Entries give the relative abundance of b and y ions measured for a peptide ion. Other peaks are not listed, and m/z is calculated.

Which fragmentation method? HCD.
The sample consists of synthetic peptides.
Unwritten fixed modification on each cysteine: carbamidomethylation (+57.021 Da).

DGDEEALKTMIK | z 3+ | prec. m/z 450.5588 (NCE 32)
147.113 100 y1
173.056 52 b2
260.197 36 y2
288.083 9 b3
310.694 18 y5^2
367.236 20 y6^2
391.237 16 y3
402.754 50 y7^2
467.276 27 y8^2
492.285 64 y4
531.797 36 y9^2
589.310 42 y10^2
617.821 39 y11^2
620.380 50 y5
733.464 32 y6
804.501 32 y7
933.544 13 y8
959.432 3 b9

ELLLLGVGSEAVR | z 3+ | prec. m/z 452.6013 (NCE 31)
175.119 25 y1
243.134 27 b2
274.187 6 y2
345.224 29 y3
356.218 15 b3
469.302 5 b4
474.267 8 y4
561.299 8 y5
618.321 100 y6
717.389 14 y7
774.410 66 y8
887.495 16 y9

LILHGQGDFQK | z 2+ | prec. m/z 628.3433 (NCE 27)
147.113 21 y1
227.175 40 b2
275.171 7 y2
340.259 4 b3
422.240 20 y3
458.717 79 y8^2
477.318 18 b4
515.259 100 y9^2
534.340 6 b5
571.801 15 y10^2
594.288 12 y5
662.398 7 b6
722.347 5 y6
779.368 75 y7
834.447 25 b8
916.427 46 y8
981.515 11 b9
1029.511 34 y9
1109.574 22 b10

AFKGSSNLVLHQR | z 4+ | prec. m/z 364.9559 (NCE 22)
175.119 20 y1
219.113 11 b2
220.622 26 y3^2
277.164 51 y4^2
303.178 33 y2
326.698 56 y5^2
346.672 4 b7^2
383.240 57 y6^2
404.229 7 b4
413.570 56 y11^3
440.236 73 y3
462.593 100 y12^3
483.778 14 y8^2
491.261 11 b5
527.294 4 y9^2
553.320 96 y4
555.804 83 y10^2
578.293 9 b6
619.852 9 y11^2
652.389 30 y5
692.336 14 b7
765.473 5 y6

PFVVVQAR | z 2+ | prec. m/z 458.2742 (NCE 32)
175.119 13 y1
245.128 65 b2
246.156 2 y2
344.197 19 b3
374.215 8 y3
443.265 3 b4
473.283 28 y4
542.334 1 b5
572.352 66 y5
671.420 100 y6
818.488 56 y7

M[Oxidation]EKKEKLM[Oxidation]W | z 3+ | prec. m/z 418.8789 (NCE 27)
205.097 75 y1
267.141 4 b4^2
277.085 16 b2
331.663 6 b5^2
352.133 12 y2
395.710 12 b6^2
405.180 4 b3
425.728 14 y6^2
452.252 31 b7^2
465.217 4 y3
489.776 45 y7^2
525.770 100 b8^2
533.275 6 b4
554.297 18 y8^2
593.312 12 y4
662.318 2 b5
722.354 12 y5
790.413 2 b6
850.449 6 y6
903.497 4 b7